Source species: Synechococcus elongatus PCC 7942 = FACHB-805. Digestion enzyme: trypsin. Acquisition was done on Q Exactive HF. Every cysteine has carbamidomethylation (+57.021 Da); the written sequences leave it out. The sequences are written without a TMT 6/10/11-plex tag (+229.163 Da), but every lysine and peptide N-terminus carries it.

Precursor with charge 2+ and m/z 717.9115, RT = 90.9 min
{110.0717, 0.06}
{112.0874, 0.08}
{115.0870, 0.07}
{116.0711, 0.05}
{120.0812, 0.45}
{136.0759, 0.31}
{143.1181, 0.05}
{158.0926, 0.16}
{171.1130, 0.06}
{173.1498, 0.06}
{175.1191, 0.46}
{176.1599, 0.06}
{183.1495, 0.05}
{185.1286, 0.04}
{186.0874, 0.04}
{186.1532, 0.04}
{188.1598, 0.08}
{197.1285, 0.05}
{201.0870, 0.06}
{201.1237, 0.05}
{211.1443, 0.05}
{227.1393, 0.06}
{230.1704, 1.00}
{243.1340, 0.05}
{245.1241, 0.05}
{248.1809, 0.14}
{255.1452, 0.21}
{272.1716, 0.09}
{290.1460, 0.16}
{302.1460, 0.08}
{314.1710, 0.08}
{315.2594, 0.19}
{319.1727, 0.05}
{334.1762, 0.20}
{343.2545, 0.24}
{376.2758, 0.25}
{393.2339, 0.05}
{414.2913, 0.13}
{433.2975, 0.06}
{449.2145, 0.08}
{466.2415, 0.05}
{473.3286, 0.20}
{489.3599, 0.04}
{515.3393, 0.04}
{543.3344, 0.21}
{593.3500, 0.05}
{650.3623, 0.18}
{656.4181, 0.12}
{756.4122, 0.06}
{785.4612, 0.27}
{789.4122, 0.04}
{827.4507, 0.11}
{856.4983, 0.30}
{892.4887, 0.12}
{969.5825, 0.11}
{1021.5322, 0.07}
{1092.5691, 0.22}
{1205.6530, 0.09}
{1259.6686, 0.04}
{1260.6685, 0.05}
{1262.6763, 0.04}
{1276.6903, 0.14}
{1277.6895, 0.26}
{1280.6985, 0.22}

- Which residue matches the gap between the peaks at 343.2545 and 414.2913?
  It works out to 71.0368, which fits alanine (A) (residue mass 71.0371).

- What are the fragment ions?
  y1 +R 175.1191 | y3 +GS 319.1727 | y4 +F 466.2415 | y6 +AL 650.3623 | y8 +LE 892.4887 | y9 +E 1021.5322 | y10 +A 1092.5691 | b1 +L 343.2545 | b2 +A 414.2913 | b3 +E 543.3344 | b4 +L 656.4181 | b5 +E 785.4612 | b6 +A 856.4983 | b7 +L 969.5825 | y1-NH3 158.0926 | y2-NH3 245.1241 | y3-NH3 302.1460 | y4-NH3 449.2145 | a1 315.2594 | a3 515.3393 | internal AL 185.1286 | internal AE 201.0870 | internal EL 243.1340 | internal AEL 314.1710 | imm R-NH3 112.0874 | imm F 120.0812 | cleaved tag 230.1704

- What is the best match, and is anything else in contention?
    LAELEALFGSR, high

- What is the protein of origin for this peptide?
  Alanine dehydrogenase (Synpcc7942_1760, Q31MC9), residues 203 to 213 (other genes whose proteins hold it: 1).

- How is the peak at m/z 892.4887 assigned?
  m/z 892.4887, ion y8, the last 8 residues (LEALFGSR), charge 1+.